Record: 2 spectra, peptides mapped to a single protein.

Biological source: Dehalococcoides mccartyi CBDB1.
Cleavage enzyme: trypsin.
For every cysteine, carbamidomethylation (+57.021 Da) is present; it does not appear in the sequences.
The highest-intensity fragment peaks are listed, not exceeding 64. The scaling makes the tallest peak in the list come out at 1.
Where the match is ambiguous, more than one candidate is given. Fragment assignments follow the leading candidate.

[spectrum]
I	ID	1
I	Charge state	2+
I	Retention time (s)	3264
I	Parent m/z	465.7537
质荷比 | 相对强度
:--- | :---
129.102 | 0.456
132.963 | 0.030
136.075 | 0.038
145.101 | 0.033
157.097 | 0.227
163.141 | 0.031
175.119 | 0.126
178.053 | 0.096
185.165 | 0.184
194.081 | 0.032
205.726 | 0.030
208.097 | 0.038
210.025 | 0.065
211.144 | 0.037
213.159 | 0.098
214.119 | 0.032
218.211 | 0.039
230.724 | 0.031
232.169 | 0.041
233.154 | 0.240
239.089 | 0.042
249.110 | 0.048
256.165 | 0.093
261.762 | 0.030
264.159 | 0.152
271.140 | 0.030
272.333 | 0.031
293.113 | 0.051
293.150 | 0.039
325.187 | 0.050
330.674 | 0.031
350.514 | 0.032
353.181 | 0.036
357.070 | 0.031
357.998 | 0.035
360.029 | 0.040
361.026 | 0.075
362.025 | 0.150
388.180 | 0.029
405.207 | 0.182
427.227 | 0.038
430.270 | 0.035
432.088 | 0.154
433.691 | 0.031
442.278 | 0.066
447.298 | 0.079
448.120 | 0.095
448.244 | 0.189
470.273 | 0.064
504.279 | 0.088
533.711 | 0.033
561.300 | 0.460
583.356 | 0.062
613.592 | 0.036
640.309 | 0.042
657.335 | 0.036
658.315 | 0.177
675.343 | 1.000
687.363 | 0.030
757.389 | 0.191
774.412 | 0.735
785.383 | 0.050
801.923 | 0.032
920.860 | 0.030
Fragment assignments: y1 +R = 175.119; y3 +TE = 405.207; y4 +V = 504.279; y5 +G = 561.300; y6 +N = 675.343; y7 +V = 774.412; b1 +(carb)-I = 157.097; b2 +V = 256.165; b4 +NG = 427.227; y3-NH3 = 388.180; y6-H2O = 657.335; y6-NH3 = 658.315; y7-NH3 = 757.389; b3-NH3 = 353.181; a1 = 129.102; int. VN = 214.119; int. VNG = 271.140
Proposed sequence: (carb)-IVNGVTER [85%]

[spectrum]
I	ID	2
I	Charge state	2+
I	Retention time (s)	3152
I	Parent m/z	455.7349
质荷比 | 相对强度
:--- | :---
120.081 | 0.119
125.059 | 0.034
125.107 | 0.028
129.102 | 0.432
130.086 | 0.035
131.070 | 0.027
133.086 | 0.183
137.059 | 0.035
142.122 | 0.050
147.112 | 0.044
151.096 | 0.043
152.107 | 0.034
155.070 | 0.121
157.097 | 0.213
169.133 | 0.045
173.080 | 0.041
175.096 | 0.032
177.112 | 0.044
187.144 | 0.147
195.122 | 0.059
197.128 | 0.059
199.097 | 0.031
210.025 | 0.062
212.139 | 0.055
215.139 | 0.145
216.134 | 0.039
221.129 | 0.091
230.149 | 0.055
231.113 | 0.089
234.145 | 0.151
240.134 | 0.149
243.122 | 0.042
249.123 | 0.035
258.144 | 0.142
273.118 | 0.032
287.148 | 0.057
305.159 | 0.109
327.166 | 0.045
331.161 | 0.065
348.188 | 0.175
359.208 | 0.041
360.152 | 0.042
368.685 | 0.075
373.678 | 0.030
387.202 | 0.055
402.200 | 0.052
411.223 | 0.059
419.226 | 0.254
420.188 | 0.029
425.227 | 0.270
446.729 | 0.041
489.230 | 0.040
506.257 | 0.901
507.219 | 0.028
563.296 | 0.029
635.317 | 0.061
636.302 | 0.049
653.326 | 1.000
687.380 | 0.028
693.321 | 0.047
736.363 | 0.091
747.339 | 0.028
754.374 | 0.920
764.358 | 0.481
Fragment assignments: y1 +K = 147.112; y2 +S = 234.145; y3 +N = 348.188; y4 +A = 419.226; y5 +S = 506.257; y6 +F = 653.326; y6^2+ = 327.166; y7 +T = 754.374; b1 +(carb)-L = 157.097; b2 +T = 258.144; b7 = 764.358; y1-NH3 = 130.086; y2-H2O = 216.134; y3-NH3 = 331.161; y4-NH3 = 402.200; y5-NH3 = 489.230; y6-H2O = 635.317; y6-NH3 = 636.302; y7-H2O = 736.363; y7-H2O^2+ = 368.685; b2-H2O = 240.134; b3-H2O = 387.202; a1 = 129.102; a2 = 230.149; precursor-H2O^2+ = 446.729; int. TF-CO = 221.129; int. TF-H2O = 231.113; int. TF = 249.123; int. SAN = 273.118; int. SANS = 360.152; int. FSAN = 420.188; immonium F = 120.081
Proposed sequence: (carb)-LTFSANSK [85%]

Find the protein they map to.
Conserved domain protein (cbdbA1368, A0A916NZY3).

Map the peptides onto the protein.
LTFSANSK (386-393), IVNGVTER (479-486).

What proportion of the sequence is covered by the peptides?
16 of 1015 residues covered (2%).